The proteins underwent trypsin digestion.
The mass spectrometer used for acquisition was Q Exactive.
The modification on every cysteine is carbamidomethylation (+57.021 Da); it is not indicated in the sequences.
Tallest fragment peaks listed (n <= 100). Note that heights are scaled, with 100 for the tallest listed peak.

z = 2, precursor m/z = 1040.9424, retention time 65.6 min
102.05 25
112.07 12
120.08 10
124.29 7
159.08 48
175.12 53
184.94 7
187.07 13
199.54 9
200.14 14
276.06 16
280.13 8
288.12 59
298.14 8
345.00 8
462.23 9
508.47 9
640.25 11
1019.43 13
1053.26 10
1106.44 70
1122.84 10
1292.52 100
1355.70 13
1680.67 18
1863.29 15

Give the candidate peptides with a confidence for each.
TGEIDCIWSCFSYTADR
Reliability: confident, 99%
Close rivals: nothing close

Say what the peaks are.
m/z 175.12: y1
m/z 462.23: y4
m/z 1019.43: y8
m/z 1680.67: y13
m/z 159.08: b2
m/z 288.12: b3
m/z 187.07: GE internal
m/z 276.06: DC internal
m/z 102.05: immonium E
m/z 120.08: immonium F

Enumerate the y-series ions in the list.
y1, y4, y8 and y13.